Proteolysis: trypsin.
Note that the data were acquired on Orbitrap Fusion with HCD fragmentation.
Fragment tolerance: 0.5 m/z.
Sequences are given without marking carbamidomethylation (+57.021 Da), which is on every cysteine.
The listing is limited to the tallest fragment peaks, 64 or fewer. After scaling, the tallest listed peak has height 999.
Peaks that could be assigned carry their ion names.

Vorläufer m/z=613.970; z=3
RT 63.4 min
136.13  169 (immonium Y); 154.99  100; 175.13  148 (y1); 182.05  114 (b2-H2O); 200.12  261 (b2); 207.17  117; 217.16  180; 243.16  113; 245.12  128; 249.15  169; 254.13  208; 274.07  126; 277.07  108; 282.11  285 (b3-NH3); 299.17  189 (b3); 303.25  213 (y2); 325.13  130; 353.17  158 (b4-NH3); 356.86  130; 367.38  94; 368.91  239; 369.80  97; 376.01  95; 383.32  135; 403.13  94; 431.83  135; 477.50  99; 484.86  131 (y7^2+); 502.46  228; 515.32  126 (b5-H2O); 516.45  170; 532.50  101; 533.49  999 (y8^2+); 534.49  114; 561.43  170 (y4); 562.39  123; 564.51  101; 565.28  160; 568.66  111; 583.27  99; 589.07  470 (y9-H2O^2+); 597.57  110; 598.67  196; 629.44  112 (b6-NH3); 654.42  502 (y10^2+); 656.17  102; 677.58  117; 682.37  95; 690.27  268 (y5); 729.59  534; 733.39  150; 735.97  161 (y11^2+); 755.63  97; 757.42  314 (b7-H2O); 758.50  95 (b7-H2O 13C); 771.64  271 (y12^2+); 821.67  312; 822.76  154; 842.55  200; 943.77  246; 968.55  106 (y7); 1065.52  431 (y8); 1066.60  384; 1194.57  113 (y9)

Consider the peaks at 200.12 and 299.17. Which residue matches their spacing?
Peak-to-peak difference 99.05; matches valine (V), residue mass 99.07.

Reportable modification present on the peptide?
No modification to report.

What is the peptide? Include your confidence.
{"QAVAYLEPFMEEEKR": 0.99}